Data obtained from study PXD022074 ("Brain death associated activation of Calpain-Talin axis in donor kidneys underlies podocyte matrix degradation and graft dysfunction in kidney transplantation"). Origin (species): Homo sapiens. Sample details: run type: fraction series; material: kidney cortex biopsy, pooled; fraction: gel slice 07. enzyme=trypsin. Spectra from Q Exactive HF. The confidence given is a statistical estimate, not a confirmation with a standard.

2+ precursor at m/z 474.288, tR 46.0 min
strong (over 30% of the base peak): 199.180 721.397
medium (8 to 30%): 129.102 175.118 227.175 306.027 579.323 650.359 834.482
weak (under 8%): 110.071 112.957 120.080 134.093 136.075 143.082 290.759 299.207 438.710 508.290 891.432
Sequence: LLAAALGYR
Confidence: very high
Calculated mass: 946.5600 Da
Matched intensity: 80%
Protein match: DIS3-like exonuclease 2 (DIS3L2, Q8IYB7)
Location: 714-722
Organism: Homo sapiens
Fragment assignments:
ion	m/z
Y immonium	136.075
int(AA)	143.082
y1+	175.118
a2+	199.180
b2+	227.175
y4+	508.290
y5+	579.323
y6+	650.359
y7+	721.397
y8+	834.482